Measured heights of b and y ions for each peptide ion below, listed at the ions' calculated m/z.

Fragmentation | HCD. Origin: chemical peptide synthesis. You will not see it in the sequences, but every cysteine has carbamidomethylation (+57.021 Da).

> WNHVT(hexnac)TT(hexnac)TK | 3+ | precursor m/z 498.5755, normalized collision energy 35
147.113=0.79 y1
248.160=1.00 y2
438.188=0.76 b3
537.257=0.61 b4

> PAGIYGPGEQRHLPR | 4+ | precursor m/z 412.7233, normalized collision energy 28
169.097=0.06 b2
175.119=0.03 y1
226.119=0.18 b3
272.172=0.08 y2
339.203=0.41 b4
363.869=0.80 y9^3
382.876=0.15 y10^3
385.256=0.02 y3
403.741=0.20 y6^2
437.230=0.03 y11^3
468.262=0.09 y7^2
496.773=0.96 y8^2
502.266=0.09 b5
522.315=0.04 y4
545.299=1.00 y9^2
559.287=0.10 b6
573.810=0.76 y10^2
632.315=0.01 b12^2
655.342=0.23 y11^2
656.340=0.06 b7
740.394=0.01 y13^2

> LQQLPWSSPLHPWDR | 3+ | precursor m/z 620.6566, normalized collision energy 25
175.119=0.02 y1
242.150=0.21 b2
370.208=0.17 b3
460.741=0.02 y7^2
483.293=0.08 b4
504.257=0.02 y8^2
547.773=0.03 y9^2
573.278=0.08 y4
640.812=0.04 y10^2
689.339=1.00 y11^2
710.337=0.02 y5
745.881=0.20 y12^2
809.910=0.33 y13^2
920.474=0.04 y7
1007.506=0.01 y8
1094.538=0.05 y9
1377.670=0.03 y11

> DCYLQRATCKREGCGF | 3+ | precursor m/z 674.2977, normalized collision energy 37
166.086=0.24 y1
223.108=0.08 y2
276.065=0.46 b2
383.138=0.02 y3
418.690=0.02 b6^2
439.128=0.07 b3
593.261=0.02 y10^2
671.311=0.12 y11^2
725.304=0.06 y6
726.845=0.14 b11^2
735.340=0.31 y12^2
791.367=0.08 b12^2
791.883=0.71 y13^2
819.877=0.04 b13^2
836.372=0.02 b6
853.398=0.08 y7
873.414=1.00 y14^2
899.893=0.03 b14^2
928.403=0.06 b15^2
953.429=0.03 y15^2
1013.429=0.06 y8
1114.477=0.03 y9
1185.514=0.05 y10

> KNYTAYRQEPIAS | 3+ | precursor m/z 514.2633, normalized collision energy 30
106.050=0.42 y1
136.074=0.04 imm. Y
177.087=0.37 y2
243.145=0.03 b2
406.208=0.02 b3
449.233=0.01 b7^2
507.256=0.02 b4
513.262=0.06 b8^2
577.783=0.85 b9^2
578.293=0.45 b5
626.309=0.83 b10^2
682.852=1.00 b11^2
718.370=0.38 b12^2
1154.559=0.04 b9

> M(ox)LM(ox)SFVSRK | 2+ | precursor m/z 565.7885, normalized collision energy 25
147.113=0.19 y1
261.127=0.64 b2
303.214=0.10 y2
390.246=0.52 y3
408.162=0.46 b3
435.729=0.44 y7^2
489.314=0.50 y4
492.271=0.21 y8^2
492.736=0.18 b8^2
495.194=0.08 b4
636.383=0.33 y5
642.263=0.06 b5
723.415=1.00 y6
741.331=0.05 b6
870.450=0.83 y7
983.534=0.08 y8
984.464=0.09 b8

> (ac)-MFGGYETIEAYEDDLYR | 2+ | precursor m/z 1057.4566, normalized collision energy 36
175.119=0.39 y1
321.127=0.19 b2
338.182=0.17 y2
378.148=0.56 b3
435.170=1.00 b4
451.266=0.41 y3
566.293=0.37 y4
598.233=0.18 b5
681.320=0.25 y5
810.363=0.23 y6
973.426=0.50 y7
1044.463=0.54 y8
1173.506=0.76 y9
1286.590=0.24 y10
1387.638=0.33 y11
1516.680=0.22 y12

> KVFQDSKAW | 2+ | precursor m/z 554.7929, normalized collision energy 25
205.097=0.82 y1
228.171=0.36 b2
276.134=0.91 y2
375.239=0.09 b3
441.211=0.09 y7^2
452.748=1.00 b8^2
491.261=0.36 y4
606.288=0.27 y5
618.325=0.27 b5
705.357=0.09 b6
734.347=0.09 y6
833.452=0.45 b7
881.415=0.64 y7
904.489=0.27 b8
980.484=0.27 y8

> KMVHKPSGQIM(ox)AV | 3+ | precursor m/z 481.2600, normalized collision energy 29
118.086=0.55 y1
189.123=0.56 y2
260.143=0.02 b2
312.686=0.06 b5^2
336.159=0.07 y3
359.211=0.07 b3
433.239=0.04 b8^2
449.243=0.02 y4
496.270=0.22 b4
497.269=0.47 b9^2
553.811=1.00 b10^2
624.365=0.09 b5
627.328=0.87 b11^2
662.847=0.72 b12^2
993.530=0.02 b9

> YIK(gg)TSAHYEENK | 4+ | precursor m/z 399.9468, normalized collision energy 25
147.113=0.09 y1
260.150=0.09 b3^2
261.156=0.27 y2
277.155=0.25 b2
341.656=0.04 y5^2
390.198=0.07 y3
403.196=0.15 b9^3
410.185=0.26 y6^2
440.877=0.76 y10^3
445.704=0.20 y7^2
446.210=0.12 b10^3
478.572=0.36 y11^3
489.220=0.52 y8^2
519.241=0.15 y4
539.744=1.00 y9^2
604.291=0.48 b9^2
660.813=0.07 y10^2
682.304=0.43 y5
819.363=0.11 y6
977.432=0.07 y8
1078.480=0.08 y9

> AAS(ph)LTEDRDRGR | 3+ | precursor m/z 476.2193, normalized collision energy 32
143.081=0.45 b2
175.119=0.47 y1
194.624=0.45 y3^2
330.188=1.00 y5^2
387.702=0.77 y6^2
388.242=0.16 y3
452.223=0.23 y7^2
502.747=0.87 y8^2
559.289=0.50 y9^2
642.788=0.15 y10^2